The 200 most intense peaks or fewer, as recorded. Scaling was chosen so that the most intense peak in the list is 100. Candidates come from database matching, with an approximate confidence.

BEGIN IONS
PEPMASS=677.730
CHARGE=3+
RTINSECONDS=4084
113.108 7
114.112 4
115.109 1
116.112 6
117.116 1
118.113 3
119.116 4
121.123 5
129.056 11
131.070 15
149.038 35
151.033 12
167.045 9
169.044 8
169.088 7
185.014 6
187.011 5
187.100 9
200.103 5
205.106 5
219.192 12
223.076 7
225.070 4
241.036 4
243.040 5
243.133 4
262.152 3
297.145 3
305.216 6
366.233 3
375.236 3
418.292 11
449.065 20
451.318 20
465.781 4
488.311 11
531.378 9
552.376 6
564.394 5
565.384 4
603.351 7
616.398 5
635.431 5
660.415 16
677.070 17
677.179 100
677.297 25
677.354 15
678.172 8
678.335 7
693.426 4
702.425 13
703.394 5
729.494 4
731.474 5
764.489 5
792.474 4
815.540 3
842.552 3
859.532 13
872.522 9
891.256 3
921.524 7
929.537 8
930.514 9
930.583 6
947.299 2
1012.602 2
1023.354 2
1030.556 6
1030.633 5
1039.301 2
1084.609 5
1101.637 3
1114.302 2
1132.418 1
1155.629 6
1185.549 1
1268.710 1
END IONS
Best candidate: [iTRAQ8plex]-LLEAQAATGGIVDLLSR (99%)
Mods: an iTRAQ 8-plex tag on the N-terminus
Calculated mass: 2030.1679 Da
Intensity explained: 24%
Bond coverage: 13 of 16
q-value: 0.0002
From protein: Envoplakin (EVPL, Q92817)
Residues: 1858-1874
Order taken from the database: A7-T8, G10-I11, S16-R17
Ion assignments: 113.11 (tag reporter), 114.11 (tag reporter), 115.11 (tag reporter), 116.11 (tag reporter), 117.12 (tag reporter), 118.11 (tag reporter), 119.12 (tag reporter), 121.12 (tag reporter), 262.15 (y2+), 305.22 (intact tag), 375.24 (y3+), 418.29 (b1+), 488.31 (y4+), 531.38 (b2+), 603.35 (y5+), 660.42 (b3+), 702.43 (y6+), 731.47 (b4+), 859.53 (b5+), 872.52 (y8+), 929.54 (y9+), 1084.61 (b8-H2O+), 1101.64 (y11+), 1155.63 (y12-NH3+)

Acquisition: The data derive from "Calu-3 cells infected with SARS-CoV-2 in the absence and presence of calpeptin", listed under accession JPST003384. Sample: Homo sapiens. Sample details: strain: Calu-3; material: cells. Peptides were generated by digestion with trypsin. Data were collected on TripleTOF 5600.